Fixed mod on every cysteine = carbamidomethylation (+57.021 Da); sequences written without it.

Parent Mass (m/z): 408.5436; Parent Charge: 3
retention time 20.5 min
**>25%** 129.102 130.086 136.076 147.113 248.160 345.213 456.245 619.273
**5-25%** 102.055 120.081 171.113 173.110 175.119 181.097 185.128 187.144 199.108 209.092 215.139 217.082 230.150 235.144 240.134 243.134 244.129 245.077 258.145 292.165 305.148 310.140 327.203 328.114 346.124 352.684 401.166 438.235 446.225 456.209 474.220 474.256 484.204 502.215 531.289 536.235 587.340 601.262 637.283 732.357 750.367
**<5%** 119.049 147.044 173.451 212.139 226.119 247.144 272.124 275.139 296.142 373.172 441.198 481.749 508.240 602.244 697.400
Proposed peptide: YKDETIEPTK (0.99)
Calculated monoisotopic mass: 1222.6081 Da
Explained intensity: 81%
Organism: Sulfurospirillum multivorans
Order not shown by the fragments: Y1-K2, D3-E4
Ions assigned:
102.06	imm. E
129.10	y1-H2O+
130.09	y1-NH3+
136.08	imm. Y
147.11	y1+
171.11	int PT-CO
173.11	y3++
181.10	int PT-H2O
187.14	int TI-CO
199.11	int PT
215.14	int TI
217.08	int DE-CO
230.15	y2-H2O+
243.13	int IE
244.13	int KD
245.08	int DE
248.16	y2+
275.14	b2-NH3+
292.17	b2+
310.14	b5-H2O++
327.20	y3-H2O+
328.11	int DET-H2O
345.21	y3+
346.12	int DET
373.17	int KDE
456.25	y4-H2O+
474.22	int KDET
474.26	y4+
508.24	a4+
536.24	b4+
587.34	y5+
619.27	b5-H2O+
637.28	b5+
732.36	b6-H2O+
750.37	b6+

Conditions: Species in the dataset: Sulfurospirillum multivorans and Sulfurospirillum cavolei NBRC 109482. The sample: material: cells; extract: crude extract, short SDS gel cleanup. Protease used: trypsin. Recorded with HCD fragmentation (instrument: Orbitrap Fusion).